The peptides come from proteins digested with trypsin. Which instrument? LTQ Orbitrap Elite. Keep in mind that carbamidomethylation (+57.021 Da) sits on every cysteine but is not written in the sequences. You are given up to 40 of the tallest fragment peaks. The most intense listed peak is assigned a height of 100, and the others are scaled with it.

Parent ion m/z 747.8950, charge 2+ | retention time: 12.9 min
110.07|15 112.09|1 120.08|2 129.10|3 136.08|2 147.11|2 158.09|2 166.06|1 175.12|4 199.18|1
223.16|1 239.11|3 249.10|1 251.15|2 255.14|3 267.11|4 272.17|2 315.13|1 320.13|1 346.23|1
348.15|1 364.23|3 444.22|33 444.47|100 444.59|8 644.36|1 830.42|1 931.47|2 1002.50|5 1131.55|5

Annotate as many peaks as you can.
175.12,y1
272.17,y2
644.36,y5
830.42,y7
931.47,y8
1002.50,y9
1131.55,y10
364.23,b3
158.09,y1-NH3
255.14,y2-NH3
346.23,b3-H2O
199.18,a2
315.13,int GEQ
110.07,immonium H
112.09,immonium R-NH3

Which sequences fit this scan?
LLHEATGEQLMPR
Estimated probability: 0.99
Could also be: none in contention